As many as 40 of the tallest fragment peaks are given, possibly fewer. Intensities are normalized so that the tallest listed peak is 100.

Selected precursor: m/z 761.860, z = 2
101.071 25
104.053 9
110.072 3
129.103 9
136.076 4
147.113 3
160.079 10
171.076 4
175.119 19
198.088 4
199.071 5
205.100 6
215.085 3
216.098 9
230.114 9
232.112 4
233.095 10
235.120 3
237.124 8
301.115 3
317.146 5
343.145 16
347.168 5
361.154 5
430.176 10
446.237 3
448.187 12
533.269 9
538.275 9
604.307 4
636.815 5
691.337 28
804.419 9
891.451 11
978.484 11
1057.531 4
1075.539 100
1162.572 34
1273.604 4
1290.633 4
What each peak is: y1 (175.119), y3 (347.168), y4 (446.237), y5 (533.269), y6 (604.307), y7 (691.337), y8 (804.419), y9 (891.451), y10 (978.484), y11 (1075.539), y11(2+) (538.275), y12 (1162.572), y13 (1290.633), b2 (233.095), b3 (361.154), b4 (448.187), y11-H2O (1057.531), y13-NH3 (1273.604), y13-H2O(2+) (636.815), b2-H2O (215.085), b3-H2O (343.145), b4-H2O (430.176), a2 (205.100), internal QS-H2O (198.088), internal QS (216.098), internal TQ (230.114), internal TQS (317.146), immonium Q (101.071), immonium M (104.053)
Proposed sequence: MTQSPSSLSASVGDR
Estimated probability: 0.99
Alternatives: none found
Modifications: none
Calculated mass: 1521.7093 Da
Bond coverage: 12 of 14
Observed mass: 1521.705 Da
Specificity: one end was not made by the enzyme

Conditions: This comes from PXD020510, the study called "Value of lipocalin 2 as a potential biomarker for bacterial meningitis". The sample derives from Homo sapiens. Sample details: material: cerebrospinal fluid. The enzyme used for digestion was trypsin. What were the spectra measured on? Q Exactive HF.